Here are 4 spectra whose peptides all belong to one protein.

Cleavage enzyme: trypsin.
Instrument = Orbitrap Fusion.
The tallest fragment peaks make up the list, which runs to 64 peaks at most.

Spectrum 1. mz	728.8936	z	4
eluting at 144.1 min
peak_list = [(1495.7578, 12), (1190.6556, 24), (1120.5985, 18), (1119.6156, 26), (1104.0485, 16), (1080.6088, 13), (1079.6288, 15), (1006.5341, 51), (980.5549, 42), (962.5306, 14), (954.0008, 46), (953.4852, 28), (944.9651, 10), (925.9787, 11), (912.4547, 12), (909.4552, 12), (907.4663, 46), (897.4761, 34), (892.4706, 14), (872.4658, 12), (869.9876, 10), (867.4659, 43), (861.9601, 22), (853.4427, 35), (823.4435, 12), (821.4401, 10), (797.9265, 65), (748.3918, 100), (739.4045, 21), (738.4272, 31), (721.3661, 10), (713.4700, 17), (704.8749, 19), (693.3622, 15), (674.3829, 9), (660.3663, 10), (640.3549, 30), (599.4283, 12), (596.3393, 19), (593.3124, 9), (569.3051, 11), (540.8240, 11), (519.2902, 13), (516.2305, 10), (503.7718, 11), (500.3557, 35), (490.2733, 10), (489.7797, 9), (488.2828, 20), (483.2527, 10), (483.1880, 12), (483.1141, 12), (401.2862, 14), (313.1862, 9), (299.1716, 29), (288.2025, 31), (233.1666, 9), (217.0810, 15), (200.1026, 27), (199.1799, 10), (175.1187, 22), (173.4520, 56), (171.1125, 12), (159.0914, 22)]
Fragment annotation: 175.1187 -> y1 +R | 288.2025 -> y2 +I | 488.2828 -> y4 +AE | 738.4272 -> y6 +HI | 867.4659 -> y7 +E | 980.5549 -> y8 +L | 1079.6288 -> y9 +V | 640.3549 -> y11 2+ +AE | 704.8749 -> y12 2+ +E | 1495.7578 -> y13 +S | 748.3918 -> y13 2+ | 797.9265 -> y14 2+ +V | 861.9601 -> y15 2+ +Q | 897.4761 -> y16 2+ +A | 171.1125 -> b2 +VA | 299.1716 -> b3 +Q | 593.3124 -> b5 +FF | 907.4663 -> b8 +GKE | 1006.5341 -> b9 +V | 503.7718 -> b9 2+ | 1119.6156 -> b10 +L | 1190.6556 -> b11 +A | 962.5306 -> y8-H2O | 853.4427 -> y15-NH3 2+ | 200.1026 -> internal AQ | 217.0810 -> internal SE | 313.1862 -> internal LAQ
Call: VAQFFGKEVLAQVSEAEVLEHIAEIR
Match confidence: almost certain

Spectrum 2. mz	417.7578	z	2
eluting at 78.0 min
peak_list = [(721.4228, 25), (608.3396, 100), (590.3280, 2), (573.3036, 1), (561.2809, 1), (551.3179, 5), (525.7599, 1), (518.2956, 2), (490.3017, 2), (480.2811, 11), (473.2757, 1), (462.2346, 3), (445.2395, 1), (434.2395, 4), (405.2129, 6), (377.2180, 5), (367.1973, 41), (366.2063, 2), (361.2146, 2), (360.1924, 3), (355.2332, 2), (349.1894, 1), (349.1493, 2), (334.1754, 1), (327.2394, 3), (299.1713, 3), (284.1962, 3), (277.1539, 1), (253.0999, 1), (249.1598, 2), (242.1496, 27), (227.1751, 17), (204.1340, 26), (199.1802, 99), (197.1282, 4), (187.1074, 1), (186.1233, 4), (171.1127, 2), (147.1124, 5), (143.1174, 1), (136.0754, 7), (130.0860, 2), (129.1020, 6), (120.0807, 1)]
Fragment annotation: 147.1124 -> y1 +K | 204.1340 -> y2 +G | 367.1973 -> y3 +Y | 480.2811 -> y4 +L | 551.3179 -> y5 +A | 608.3396 -> y6 +G | 721.4228 -> y7 +L | 361.2146 -> y7 2+ | 227.1751 -> b2 +LL | 284.1962 -> b3 +G | 355.2332 -> b4 +A | 129.1020 -> y1-H2O | 130.0860 -> y1-NH3 | 186.1233 -> y2-H2O | 187.1074 -> y2-NH3 | 349.1894 -> y3-H2O | 199.1802 -> a2 | 327.2394 -> a4 | 143.1174 -> internal LG-CO | 171.1127 -> internal LG | 242.1496 -> internal LGA | 249.1598 -> internal LY-CO | 277.1539 -> internal LY | 334.1754 -> internal LYG | 405.2129 -> internal GALY | 136.0754 -> immonium Y
Call: LLGALYGK
Match confidence: almost certain

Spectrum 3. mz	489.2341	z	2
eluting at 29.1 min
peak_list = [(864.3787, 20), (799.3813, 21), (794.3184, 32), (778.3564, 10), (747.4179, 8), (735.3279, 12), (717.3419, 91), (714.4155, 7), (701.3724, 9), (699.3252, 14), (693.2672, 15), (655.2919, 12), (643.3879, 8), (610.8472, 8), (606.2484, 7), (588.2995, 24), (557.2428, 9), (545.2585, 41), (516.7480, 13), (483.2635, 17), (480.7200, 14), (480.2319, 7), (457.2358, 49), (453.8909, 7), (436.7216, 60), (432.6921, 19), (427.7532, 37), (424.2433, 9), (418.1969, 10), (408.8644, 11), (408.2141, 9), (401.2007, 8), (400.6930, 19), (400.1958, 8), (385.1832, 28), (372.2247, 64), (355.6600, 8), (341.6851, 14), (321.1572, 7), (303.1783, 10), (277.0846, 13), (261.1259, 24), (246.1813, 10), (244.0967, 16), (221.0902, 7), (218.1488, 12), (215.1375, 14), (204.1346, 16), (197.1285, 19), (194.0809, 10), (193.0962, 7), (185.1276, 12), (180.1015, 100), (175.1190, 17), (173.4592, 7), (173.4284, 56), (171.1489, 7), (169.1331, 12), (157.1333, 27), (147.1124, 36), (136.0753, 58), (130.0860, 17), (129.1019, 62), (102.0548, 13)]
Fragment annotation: 147.1124 -> y1 +K | 204.1346 -> y2 +G | 372.2247 -> y4 +PA | 588.2995 -> y6 +SE | 717.3419 -> y7 +E | 864.3787 -> y8 +M[Oxidation] | 432.6921 -> y8 2+ | 261.1259 -> b2 +LM[Oxidation] | 606.2484 -> b5 +ESE | 129.1019 -> y1-H2O | 130.0860 -> y1-NH3 | 699.3252 -> y7-H2O | 400.6930 -> y8-CH4SO 2+ | 197.1285 -> b2-CH4SO | 457.2358 -> p-CH4SO 2+ | 480.2319 -> p-H2O 2+ | 480.7200 -> p-NH3 2+ | 102.0548 -> immonium E
Call: LM[Oxidation]ESEPAGK
Match confidence: almost certain

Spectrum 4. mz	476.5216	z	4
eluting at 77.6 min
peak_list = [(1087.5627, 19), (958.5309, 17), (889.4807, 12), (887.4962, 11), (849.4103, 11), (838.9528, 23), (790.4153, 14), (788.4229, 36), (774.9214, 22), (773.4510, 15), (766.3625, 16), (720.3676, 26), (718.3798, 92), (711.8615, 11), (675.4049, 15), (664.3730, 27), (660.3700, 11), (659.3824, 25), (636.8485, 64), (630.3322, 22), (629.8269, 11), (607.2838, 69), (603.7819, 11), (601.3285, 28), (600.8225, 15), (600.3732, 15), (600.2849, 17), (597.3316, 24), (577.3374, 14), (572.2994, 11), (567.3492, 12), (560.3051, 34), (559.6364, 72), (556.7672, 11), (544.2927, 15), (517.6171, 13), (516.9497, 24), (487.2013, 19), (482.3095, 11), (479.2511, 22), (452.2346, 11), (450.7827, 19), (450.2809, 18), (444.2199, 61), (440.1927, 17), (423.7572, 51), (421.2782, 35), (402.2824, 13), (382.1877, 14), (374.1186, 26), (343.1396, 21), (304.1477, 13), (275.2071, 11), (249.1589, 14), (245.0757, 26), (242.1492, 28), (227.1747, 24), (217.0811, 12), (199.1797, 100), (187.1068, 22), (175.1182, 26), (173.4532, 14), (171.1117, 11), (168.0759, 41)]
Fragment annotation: 175.1182 -> y1 +R | 402.2824 -> y3 +VK | 659.3824 -> y5 +EQ | 788.4229 -> y6 +E | 887.4962 -> y7 +V | 958.5309 -> y8 +A | 1087.5627 -> y9 +E | 544.2927 -> y9 2+ | 636.8485 -> y11 2+ +GK | 718.3798 -> y12 2+ +Y | 479.2511 -> y12 3+ | 774.9214 -> y13 2+ +L | 516.9497 -> y13 3+ | 838.9528 -> y15 2+ +GA | 559.6364 -> y15 3+ | 597.3316 -> y16 3+ +L | 227.1747 -> b2 +LL | 199.1797 -> a2 | 171.1117 -> internal LG | 242.1492 -> internal LGA
Call: LLGALYGKEAVEEQVKR
Match confidence: almost certain

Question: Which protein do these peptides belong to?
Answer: GHMP kinase, N-terminal domain protein (CLOSTASPAR_02360, C0CZD3, [Clostridium] asparagiforme).

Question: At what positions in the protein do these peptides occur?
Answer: LMESEPAGK (9-17), LLGALYGK (18-25), LLGALYGKEAVEEQVKR (18-34), VAQFFGKEVLAQVSEAEVLEHIAEIR (268-293).

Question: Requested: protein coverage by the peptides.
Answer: 52 of 430 residues, which is 12%.